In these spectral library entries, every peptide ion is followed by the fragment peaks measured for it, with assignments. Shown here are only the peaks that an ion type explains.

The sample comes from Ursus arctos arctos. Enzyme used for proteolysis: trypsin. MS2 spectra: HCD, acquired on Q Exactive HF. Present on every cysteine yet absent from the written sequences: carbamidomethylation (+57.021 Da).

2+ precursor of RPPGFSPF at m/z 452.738
m=70.07 h=1000 = Imm-P
m=112.09 h=16 = Imm-R-NH3
m=120.08 h=98 = Imm-F
m=157.10 h=32 = int SP-CO
m=166.09 h=29 = y1
m=185.09 h=44 = int SP
m=237.13 h=24 = b2-NH3
m=254.16 h=42 = b2
m=263.14 h=796 = y2
m=312.67 h=51 = b6-H2O++
m=321.67 h=59 = b6++
m=350.17 h=41 = y3
m=361.19 h=33 = b7-H2O++
m=370.20 h=30 = b7++
m=408.24 h=60 = b4
m=486.24 h=19 = int PPGFS
m=527.31 h=105 = a5
m=555.30 h=114 = b5
m=614.34 h=370 = a6
m=624.33 h=171 = b6-H2O
m=642.34 h=407 = b6
Certainty: very high, 98%